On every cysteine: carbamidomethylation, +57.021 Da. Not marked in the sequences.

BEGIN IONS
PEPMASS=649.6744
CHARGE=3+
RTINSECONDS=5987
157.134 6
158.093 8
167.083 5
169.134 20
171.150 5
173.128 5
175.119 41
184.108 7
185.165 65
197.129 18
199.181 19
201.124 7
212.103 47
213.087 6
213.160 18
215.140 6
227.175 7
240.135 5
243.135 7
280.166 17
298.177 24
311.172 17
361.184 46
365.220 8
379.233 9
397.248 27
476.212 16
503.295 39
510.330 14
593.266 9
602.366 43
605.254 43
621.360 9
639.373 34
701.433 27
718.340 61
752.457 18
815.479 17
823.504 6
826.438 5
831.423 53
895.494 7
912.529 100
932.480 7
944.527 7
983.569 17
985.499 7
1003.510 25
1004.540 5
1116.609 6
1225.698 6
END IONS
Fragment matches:
y1 +R: 175.119
y3 +GE: 361.184
y4 +D: 476.212
y5 +E: 605.254
y6 +I: 718.340
y7 +L: 831.423
b8: 932.480
b9 +A: 1003.510
y1-NH3: 158.093
b2-H2O: 240.135
b9-H2O: 985.499
Assignment: EKVLDAFEAILIEDGER (99%)
PTMs: none | Calculated mass: 1945.9997 Da | Error: +0.9 ppm | Matched intensity: 30% | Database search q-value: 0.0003 | Observed mass: 1946.001 Da
Further peaks fit a co-eluting peptide: LVPVTVIELAPNVVTQVR (3+, m/z 649.73): b2 213.160, y4 503.295, b5 510.330, y5 602.366, y6 701.433, y7 815.479, y8 912.529, y9 983.569, y11 1225.698

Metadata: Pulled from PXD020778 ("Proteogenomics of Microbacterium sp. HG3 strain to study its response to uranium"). Species sampled: Microbacterium sp. The sample: strain: HG3. Proteolysis was carried out with trypsin. Measured on Q Exactive HF.